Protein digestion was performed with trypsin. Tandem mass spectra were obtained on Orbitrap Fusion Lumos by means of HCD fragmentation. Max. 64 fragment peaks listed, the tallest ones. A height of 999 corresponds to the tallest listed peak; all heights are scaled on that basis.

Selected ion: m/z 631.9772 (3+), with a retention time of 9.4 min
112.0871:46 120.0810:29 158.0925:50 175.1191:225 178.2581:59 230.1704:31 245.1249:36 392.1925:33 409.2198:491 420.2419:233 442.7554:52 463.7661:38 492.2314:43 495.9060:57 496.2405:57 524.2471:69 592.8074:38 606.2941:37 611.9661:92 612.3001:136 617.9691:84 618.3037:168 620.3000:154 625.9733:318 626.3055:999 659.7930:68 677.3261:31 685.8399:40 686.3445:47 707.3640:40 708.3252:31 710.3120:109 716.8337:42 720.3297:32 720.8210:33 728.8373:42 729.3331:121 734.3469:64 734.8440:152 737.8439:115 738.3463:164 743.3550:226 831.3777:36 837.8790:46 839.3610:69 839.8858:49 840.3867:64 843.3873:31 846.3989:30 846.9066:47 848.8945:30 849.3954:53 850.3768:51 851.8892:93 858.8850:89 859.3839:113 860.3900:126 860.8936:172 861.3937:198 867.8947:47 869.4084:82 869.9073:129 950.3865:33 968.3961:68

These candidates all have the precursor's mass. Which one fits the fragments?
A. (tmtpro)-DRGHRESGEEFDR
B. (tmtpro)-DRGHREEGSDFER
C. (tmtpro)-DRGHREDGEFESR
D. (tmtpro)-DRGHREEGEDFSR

The answer is D. How many b and y ions match? 8 for A, 10 for B, 8 for C and 13 for D.

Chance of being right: 99%
Peak labels: 112.09 -> Imm-R-NH3 | 120.08 -> Imm-F | 158.09 -> y1-NH3 | 175.12 -> y1 | 245.12 -> y2-NH3 | 392.19 -> y3-NH3 | 409.22 -> y3 | 420.24 -> b1 | 463.77 -> b5++ | 492.23 -> y12+++ | 524.25 -> y4 | 592.81 -> b7++ | 625.97 -> precursor-H2O+++ | 626.31 -> precursor-NH3+++ | 659.79 -> y11++ | 677.33 -> b9-NH3++ | 685.84 -> b9++ | 686.34 -> b9++ 13C | 710.31 -> y6 | 728.84 -> y12-H2O++ | 729.33 -> y12-NH3++ | 734.35 -> b10-H2O++ | 734.84 -> b10-NH3++ | 737.84 -> y12++ | 738.35 -> y12++ 13C | 743.36 -> b10++ | 839.36 -> y7 | 851.89 -> b12-NH3++ | 950.39 -> y8-H2O | 968.40 -> y8